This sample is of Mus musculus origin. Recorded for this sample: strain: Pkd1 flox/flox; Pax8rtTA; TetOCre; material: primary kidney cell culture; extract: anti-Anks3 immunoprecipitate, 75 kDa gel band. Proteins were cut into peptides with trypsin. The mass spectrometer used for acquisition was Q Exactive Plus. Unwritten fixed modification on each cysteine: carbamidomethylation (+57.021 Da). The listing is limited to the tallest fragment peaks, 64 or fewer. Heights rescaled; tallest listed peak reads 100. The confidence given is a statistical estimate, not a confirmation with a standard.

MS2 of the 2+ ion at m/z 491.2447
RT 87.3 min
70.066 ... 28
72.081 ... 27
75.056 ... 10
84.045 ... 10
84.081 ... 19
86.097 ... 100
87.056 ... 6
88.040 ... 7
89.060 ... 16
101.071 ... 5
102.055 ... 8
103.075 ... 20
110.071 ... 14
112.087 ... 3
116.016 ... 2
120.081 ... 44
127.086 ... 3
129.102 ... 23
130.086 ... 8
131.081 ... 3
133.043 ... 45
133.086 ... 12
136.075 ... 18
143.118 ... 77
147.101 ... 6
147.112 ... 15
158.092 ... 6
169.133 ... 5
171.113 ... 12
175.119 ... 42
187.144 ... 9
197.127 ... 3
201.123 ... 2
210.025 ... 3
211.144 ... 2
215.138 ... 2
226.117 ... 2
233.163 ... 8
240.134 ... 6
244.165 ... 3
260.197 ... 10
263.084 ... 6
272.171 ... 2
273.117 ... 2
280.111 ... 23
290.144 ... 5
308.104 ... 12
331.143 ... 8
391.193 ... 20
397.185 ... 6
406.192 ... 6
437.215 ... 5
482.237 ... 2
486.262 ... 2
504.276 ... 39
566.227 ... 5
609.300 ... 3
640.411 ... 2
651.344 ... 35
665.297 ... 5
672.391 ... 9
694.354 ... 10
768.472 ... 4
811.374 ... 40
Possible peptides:
1. GICFLTDR	very high, 99%
Elemental formula: C42H68N12O13S
Error: -0.1 ppm
Matched intensity: 62%
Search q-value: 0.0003
Taxon: Mus musculus
Measured neutral mass: 980.475 Da
Order not fixed by the main ion series: G1-I2
Ions assigned: 86.097: imm L/I; 88.040: imm D; 112.087: imm R-NH3; 120.081: imm F; 133.043: imm C(cam); 143.118: a2; 158.092: y1-NH3; 171.113: b2; 175.119: y1; 187.144: int. LT-CO; 197.127: int. LT-H2O; 215.138: int. LT; 273.117: y2-NH3; 280.111: int. CF-CO; 290.144: y2; 308.104: int. CF; 331.143: b3; 391.193: y3; 397.185: y6-H2O²⁺; 406.192: y6²⁺; 482.237: precursor-H2O²⁺; 486.262: y4-H2O; 504.276: y4; 651.344: y5; 811.374: y6